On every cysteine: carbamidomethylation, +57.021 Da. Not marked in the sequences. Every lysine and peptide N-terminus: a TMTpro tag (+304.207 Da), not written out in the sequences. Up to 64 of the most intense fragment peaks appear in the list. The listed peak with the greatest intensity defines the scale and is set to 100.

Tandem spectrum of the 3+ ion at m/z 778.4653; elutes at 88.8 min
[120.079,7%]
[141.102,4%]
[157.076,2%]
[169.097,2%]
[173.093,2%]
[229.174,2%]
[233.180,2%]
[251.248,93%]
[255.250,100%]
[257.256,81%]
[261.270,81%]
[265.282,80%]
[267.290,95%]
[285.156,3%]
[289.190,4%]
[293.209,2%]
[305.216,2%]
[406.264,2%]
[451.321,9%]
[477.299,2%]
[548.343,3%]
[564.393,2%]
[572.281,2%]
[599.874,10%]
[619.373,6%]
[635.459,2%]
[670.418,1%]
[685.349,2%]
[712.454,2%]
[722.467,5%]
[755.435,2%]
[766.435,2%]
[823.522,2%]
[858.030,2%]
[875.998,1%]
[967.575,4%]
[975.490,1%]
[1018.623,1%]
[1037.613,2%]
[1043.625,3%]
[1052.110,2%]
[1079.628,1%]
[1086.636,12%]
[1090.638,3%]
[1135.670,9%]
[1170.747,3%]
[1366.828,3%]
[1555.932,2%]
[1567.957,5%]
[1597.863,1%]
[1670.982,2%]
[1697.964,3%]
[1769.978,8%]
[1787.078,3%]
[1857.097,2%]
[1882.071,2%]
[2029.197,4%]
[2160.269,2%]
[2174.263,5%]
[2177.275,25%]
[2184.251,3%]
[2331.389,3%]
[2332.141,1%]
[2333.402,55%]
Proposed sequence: TAAAFKPAGSTSAIK 90%
Modifications: only the fixed ones; Mass error: -8.4 ppm; Intensity explained: 18%; Bond coverage: 11 of 14; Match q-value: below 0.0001; Protein: PDZ and LIM domain 5 (Pdlim5, A0A8C2N4Q4); Species: Cricetulus griseus; Residues the ladder does not order: P7-A8, G9-S10, S12-A13
Peak annotations: 451.32 y1, 564.39 y2, 722.47 y4, 823.52 y5, 967.58 y7, 1135.67 y9, 1567.96 y10, 858.03 y11 2+, 1857.10 y13, 406.26 b1, 477.30 b2, 548.34 b3, 619.37 b4, 766.44 b5, 599.87 b6 2+, 1366.83 b8, 1769.98 b13, 2333.40 parent, 120.08 imm. F, 305.22 whole tag

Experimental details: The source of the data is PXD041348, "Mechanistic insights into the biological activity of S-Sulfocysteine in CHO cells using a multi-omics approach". Organism(s): Cricetulus griseus. Cell pellets lysed in RIPA, reduced/alkylated, on-bead trypsin digestion (KingFisher), TMTpro 16plex labeling, mixed, high-pH reversed-phase fractionation; nanoLC on Aurora C18 column with timsTOF Pro in DDA-PASEF positive mode. Recorded for this sample: run type: fraction series; strain: CHO-K1 GS; material: cells; extract: tryptic peptides, high pH reversed-phase fraction; fraction: fraction 4. Enzyme used for proteolysis: trypsin. MS/MS acquired on timsTOF Pro.